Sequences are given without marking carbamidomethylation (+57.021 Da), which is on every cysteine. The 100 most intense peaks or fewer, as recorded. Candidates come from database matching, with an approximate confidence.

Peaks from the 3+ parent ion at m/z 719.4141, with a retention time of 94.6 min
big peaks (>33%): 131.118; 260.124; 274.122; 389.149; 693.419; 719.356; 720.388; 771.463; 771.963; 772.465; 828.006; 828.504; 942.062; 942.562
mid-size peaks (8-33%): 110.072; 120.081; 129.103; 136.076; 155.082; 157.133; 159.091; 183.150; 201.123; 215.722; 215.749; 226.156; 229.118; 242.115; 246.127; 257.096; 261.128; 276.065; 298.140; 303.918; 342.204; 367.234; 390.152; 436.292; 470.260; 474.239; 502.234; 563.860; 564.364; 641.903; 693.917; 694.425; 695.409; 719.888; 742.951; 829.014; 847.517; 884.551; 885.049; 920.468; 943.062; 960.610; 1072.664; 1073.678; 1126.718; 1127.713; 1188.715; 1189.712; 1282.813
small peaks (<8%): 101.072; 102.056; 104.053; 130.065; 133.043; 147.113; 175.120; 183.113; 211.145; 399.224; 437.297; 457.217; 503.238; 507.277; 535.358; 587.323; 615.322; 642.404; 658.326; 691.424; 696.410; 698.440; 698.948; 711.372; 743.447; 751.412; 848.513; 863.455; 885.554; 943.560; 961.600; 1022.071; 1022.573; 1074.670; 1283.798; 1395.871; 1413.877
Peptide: LCDLLGVPRPQLVPKPIPGS - secure
Mods: only the fixed ones | Formula: C98H166N26O26S | Calculated mass: 2155.2187 Da | Error: +0.8 ppm | Share of listed intensity explained: 64% | Bonds covered: 10 of 19 | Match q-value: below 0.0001 | Protein match: Tubulin-specific chaperone D (Tbcd, Q8BYA0) | Location: 1177-1196 | Protein's organism: Mus musculus | Neutral mass: 2155.220 Da | Residues the ladder does not order: P8-V13, P14-K15, P16-I17, P18-S20
Ion assignments: 260.124 = y3; 470.260 = y5; 695.409 = y7; 693.419 = y13 2+; 742.951 = y14 2+; 771.463 = y15 2+; 828.006 = y16 2+; 884.551 = y17 2+; 942.062 = y18 2+; 1022.071 = y19 2+; 274.122 = b2; 389.149 = b3; 502.234 = b4; 615.322 = b5; 242.115 = y3-H2O; 246.127 = a2; 474.239 = a4; 587.323 = a5; 155.082 = int PG; 183.150 = int PI-CO; 201.123 = int DL-CO; 211.145 = int PI; 226.156 = int PK; 229.118 = int DL; 276.065 = int CD; 342.204 = int DLL; 367.234 = int LGVP; 399.224 = int DLLG; 436.292 = int PKPI; 691.424 = int PRPQLV; 101.072 = immonium Q; 133.043 = immonium C(cam); 261.128 = y3 13C; 390.152 = b3 13C; 437.297 = int PKPI 13C; 503.238 = b4 13C; 693.917 = y13 2+ 13C; 694.425 = y13 2+ 13C2; 696.410 = y7 13C; 743.447 = y14 2+ 13C; 771.963 = y15 2+ 13C; 772.465 = y15 2+ 13C2; 828.504 = y16 2+ 13C; 885.049 = y17 2+ 13C; 885.554 = y17 2+ 13C2; 942.562 = y18 2+ 13C; 943.062 = y18 2+ 13C2; 943.560 = y18 2+ 13C3; 1022.573 = y19 2+ 13C

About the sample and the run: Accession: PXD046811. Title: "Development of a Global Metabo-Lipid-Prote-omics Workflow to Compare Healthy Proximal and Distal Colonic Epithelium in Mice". organism=Mus musculus. Experimental condition: genotype: wild type; health: healthy. Proteolytic enzyme: trypsin. Which instrument and fragmentation? Q Exactive HF-X and HCD.